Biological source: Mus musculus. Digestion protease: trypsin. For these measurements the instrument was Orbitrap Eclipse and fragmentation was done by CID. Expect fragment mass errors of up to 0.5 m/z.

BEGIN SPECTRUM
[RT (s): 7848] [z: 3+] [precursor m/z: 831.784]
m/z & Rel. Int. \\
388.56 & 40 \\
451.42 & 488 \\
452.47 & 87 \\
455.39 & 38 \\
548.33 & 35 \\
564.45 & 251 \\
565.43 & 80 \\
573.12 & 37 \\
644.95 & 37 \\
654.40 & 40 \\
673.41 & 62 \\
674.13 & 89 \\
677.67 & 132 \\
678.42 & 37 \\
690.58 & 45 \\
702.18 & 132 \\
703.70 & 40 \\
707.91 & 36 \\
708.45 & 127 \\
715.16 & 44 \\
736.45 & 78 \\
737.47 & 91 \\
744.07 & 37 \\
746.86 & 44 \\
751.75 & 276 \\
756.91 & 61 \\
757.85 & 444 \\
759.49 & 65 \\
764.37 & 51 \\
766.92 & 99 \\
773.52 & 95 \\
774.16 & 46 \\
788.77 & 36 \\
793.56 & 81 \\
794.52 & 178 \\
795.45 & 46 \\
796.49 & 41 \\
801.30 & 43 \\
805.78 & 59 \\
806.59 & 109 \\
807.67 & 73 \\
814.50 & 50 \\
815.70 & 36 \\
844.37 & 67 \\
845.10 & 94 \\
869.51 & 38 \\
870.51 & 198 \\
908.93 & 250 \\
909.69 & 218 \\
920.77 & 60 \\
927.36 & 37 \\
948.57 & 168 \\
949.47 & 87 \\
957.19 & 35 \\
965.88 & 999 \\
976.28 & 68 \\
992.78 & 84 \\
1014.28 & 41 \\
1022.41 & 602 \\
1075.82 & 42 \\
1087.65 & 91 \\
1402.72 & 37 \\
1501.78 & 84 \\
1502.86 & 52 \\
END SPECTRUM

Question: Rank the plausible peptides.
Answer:
#1 [TMTpro]-QQEEEPEIDVWELLK[TMTpro] (99%)

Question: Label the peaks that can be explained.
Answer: 451.42 [y1+]; 452.47 [y1+ 13C]; 564.45 [y2+]; 565.43 [y2+ 13C]; 673.41 [b3-NH3+]; 677.67 [y3+]; 690.58 [b3+]; 702.18 [b9++]; 751.75 [b10++]; 773.52 [y10++]; 806.59 [y4+]; 807.67 [y4+ 13C]; 908.93 [b12++]; 948.57 [b5+]; 949.47 [b5+ 13C]; 965.88 [b13++]; 992.78 [y5+]; 1022.41 [b14++]; 1402.72 [b9+]; 1501.78 [b10+]; 1502.86 [b10+ 13C]

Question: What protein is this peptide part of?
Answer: Myosin-binding protein C, slow-type (Mybpc1, A0A571BEN1), residues 188 to 202.

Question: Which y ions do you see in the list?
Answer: y1, y2, y3, y4, y5 and y10.

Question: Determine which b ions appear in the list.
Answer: b3, b5, b9, b10, b12, b13 and b14.